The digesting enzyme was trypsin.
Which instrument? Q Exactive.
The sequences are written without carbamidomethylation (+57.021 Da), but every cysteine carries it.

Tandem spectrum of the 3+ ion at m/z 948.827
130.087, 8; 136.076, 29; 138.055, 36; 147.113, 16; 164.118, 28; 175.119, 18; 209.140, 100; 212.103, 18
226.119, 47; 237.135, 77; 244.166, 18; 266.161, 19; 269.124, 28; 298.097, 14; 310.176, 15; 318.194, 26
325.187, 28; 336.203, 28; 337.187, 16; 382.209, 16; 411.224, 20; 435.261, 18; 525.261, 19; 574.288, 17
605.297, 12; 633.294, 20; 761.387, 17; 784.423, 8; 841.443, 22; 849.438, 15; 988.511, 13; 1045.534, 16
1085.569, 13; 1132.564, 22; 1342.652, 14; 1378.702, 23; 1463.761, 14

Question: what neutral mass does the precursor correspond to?
From (m/z − 1.00728) × 3 we get 2843.459 Da.

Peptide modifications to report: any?
Negative.

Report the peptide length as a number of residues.
Its length is 25 residues.

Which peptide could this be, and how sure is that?
HVVCHKPQVPNGIFVSGFGPLYTYK [0.99]

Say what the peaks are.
[(147.11, "y1 +K"), (310.18, "y2 +Y"), (411.22, "y3 +T"), (574.29, "y4 +Y"), (784.42, "y6 +PL"), (841.44, "y7 +G"), (988.51, "y8 +F"), (1045.53, "y9 +G"), (1132.56, "y10 +S"), (1378.70, "y12 +FV"), (237.14, "b2 +HV"), (336.20, "b3 +V"), (633.29, "b5 +CH"), (761.39, "b6 +K"), (1085.57, "b9 +PQV"), (130.09, "y1-NH3"), (318.19, "b3-H2O"), (209.14, "a2"), (605.30, "a5"), (212.10, "int(PN)"), (226.12, "int(PQ)"), (266.16, "int(HK)"), (269.12, "int(PNG)"), (298.10, "int(CH)"), (325.19, "int(PQV)"), (382.21, "int(PNGI)"), (525.26, "int(VCHK)"), (136.08, "Y immonium")]